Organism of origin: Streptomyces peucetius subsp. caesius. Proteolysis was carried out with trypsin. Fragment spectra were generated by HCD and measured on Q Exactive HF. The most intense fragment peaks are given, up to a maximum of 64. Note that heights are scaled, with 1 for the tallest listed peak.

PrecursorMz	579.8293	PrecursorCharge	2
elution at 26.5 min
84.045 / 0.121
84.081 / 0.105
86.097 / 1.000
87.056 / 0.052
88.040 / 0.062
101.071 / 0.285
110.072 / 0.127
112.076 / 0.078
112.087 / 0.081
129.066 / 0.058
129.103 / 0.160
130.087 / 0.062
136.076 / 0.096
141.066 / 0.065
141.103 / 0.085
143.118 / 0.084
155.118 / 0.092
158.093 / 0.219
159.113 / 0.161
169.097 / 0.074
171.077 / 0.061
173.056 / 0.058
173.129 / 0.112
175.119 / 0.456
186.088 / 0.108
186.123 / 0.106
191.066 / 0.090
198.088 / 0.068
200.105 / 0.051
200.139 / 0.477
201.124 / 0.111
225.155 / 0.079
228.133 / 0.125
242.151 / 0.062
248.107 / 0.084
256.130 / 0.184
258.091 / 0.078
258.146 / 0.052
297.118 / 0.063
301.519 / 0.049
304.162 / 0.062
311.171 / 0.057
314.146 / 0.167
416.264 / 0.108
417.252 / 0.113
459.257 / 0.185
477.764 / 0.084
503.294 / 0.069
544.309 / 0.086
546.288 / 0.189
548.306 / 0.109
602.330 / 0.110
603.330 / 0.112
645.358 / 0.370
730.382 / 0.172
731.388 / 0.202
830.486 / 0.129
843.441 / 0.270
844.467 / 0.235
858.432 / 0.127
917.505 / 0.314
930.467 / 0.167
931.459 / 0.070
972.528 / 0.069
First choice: AGISK(cam)VEIER 0.75; alternatively other 0.25
Ion assignments: Imm-E-H2O (84.045); Imm-L/I (86.097); a2 (101.071); Imm-R-NH3 (112.087); b2 (129.066); y1-NH3 (158.093); y1 (175.119); b3 (242.151); internal GIS (258.146); y2 (304.162); b4-H2O (311.171); y3 (417.252); y7²⁺ (459.257); y9²⁺ (544.309); y4 (546.288); y5 (645.358); y7 (917.505)